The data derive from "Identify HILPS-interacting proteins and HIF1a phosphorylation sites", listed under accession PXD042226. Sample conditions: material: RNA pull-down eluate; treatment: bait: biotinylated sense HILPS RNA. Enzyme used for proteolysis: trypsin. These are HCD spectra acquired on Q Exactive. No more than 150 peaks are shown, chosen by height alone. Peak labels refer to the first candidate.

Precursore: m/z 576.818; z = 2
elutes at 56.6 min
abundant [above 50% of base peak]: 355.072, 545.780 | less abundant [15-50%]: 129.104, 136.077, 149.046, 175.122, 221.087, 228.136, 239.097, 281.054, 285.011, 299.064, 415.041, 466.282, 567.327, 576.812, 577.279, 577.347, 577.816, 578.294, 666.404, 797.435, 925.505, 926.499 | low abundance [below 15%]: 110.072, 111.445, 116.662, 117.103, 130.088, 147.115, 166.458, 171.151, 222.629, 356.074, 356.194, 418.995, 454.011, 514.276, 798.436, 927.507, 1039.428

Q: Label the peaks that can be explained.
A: 175.12: y1 +R, 466.28: y4 +PPP, 567.33: y5 +T, 666.40: y6 +V, 797.44: y7 +M, 925.51: y8 +Q, 228.14: b2 +VQ, 356.19: b3 +Q, 798.44: y7 iso1

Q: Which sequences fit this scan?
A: VQQMVTPPPR
Confidence: near certain
Other contenders: -

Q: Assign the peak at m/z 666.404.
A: The ion at m/z 666.404 is y6, corresponding to the last 6 residues (VTPPPR), charge 1+.